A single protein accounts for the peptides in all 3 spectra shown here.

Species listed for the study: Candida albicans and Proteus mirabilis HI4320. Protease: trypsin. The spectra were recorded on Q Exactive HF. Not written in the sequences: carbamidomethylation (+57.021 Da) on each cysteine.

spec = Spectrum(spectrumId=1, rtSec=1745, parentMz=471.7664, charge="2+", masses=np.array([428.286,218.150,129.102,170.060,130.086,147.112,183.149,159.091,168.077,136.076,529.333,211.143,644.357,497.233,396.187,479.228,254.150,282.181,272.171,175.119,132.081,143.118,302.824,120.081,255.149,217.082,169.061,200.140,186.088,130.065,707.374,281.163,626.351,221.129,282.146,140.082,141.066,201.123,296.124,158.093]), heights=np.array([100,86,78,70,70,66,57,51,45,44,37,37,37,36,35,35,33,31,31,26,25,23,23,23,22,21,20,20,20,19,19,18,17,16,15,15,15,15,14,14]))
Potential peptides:
* QGIDTPLAK (firm)
Ions assigned:
- y1-H2O, 129.102
- y1-NH3, 130.086
- y1, 147.112
- a2, 158.093
- b2-H2O, 168.077
- b2-NH3, 169.061
- internal PL-CO, 183.149
- b2, 186.088
- y2-H2O, 200.140
- y2-NH3, 201.123
- internal PL, 211.143
- internal DT, 217.082
- y2, 218.150
- b3-H2O, 281.163
- b3-NH3, 282.146
- internal PLA, 282.181
- b4-H2O, 396.187
- y4, 428.286
- b5-H2O, 497.233
- y5, 529.333
- y6-H2O, 626.351
- y6, 644.357
- b7-H2O, 707.374

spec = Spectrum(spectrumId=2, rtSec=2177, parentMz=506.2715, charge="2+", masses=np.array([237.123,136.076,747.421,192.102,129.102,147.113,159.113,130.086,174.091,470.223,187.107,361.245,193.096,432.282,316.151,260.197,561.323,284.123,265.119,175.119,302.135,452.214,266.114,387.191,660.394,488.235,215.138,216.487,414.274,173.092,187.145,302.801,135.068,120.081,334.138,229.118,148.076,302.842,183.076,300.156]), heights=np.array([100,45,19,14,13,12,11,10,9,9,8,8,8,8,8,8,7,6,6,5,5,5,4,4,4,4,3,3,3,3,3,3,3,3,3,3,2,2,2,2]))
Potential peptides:
* TYSVEATLK (firm)
Ions assigned:
- y1-H2O, 129.102
- y1-NH3, 130.086
- imm. Y, 136.076
- y1, 147.113
- internal SV-CO, 159.113
- internal AT, 173.092
- internal SV, 187.107
- internal TL-CO, 187.145
- internal TL, 215.138
- internal VE, 229.118
- a2, 237.123
- y2, 260.197
- b2, 265.119
- internal EAT-H2O, 284.123
- internal VEA, 300.156
- internal EAT, 302.135
- internal SVE, 316.151
- b3-H2O, 334.138
- y3, 361.245
- internal SVEA, 387.191
- y4-H2O, 414.274
- y4, 432.282
- y5, 561.323
- y6, 660.394
- y7, 747.421

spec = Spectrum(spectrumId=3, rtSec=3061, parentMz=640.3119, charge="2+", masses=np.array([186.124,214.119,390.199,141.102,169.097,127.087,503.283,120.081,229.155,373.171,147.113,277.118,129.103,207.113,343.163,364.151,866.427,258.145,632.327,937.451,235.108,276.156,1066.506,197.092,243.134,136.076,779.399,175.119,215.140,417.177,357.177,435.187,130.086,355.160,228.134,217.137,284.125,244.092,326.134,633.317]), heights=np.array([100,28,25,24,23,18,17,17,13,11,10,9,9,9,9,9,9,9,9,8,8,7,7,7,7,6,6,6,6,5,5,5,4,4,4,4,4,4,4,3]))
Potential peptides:
* NVEASFELNEK (firm)
Ions assigned:
- imm. F, 120.081
- y1-H2O, 129.103
- y1-NH3, 130.086
- y1, 147.113
- a2, 186.124
- b2-NH3, 197.092
- internal SF-CO, 207.113
- b2, 214.119
- internal EL-CO, 215.140
- internal LN, 228.134
- internal SF, 235.108
- internal EL, 243.134
- internal NE, 244.092
- y2-H2O, 258.145
- y2, 276.156
- internal FE, 277.118
- b3-NH3, 326.134
- b3, 343.163
- internal ELN, 357.177
- internal SFE, 364.151
- y3-NH3, 373.171
- y3, 390.199
- internal EASF, 435.187
- y4, 503.283
- y5, 632.327
- y6, 779.399
- y7, 866.427
- y8, 937.451
- y9, 1066.506

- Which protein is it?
  Nucleotide-binding protein PMI0103 (PMI0103, B4EU40, Proteus mirabilis).

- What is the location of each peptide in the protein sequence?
  NVEASFELNEK (34-44), TYSVEATLK (91-99), QGIDTPLAK (100-108).

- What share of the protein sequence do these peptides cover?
  18% of the protein: 29 of 163 residues.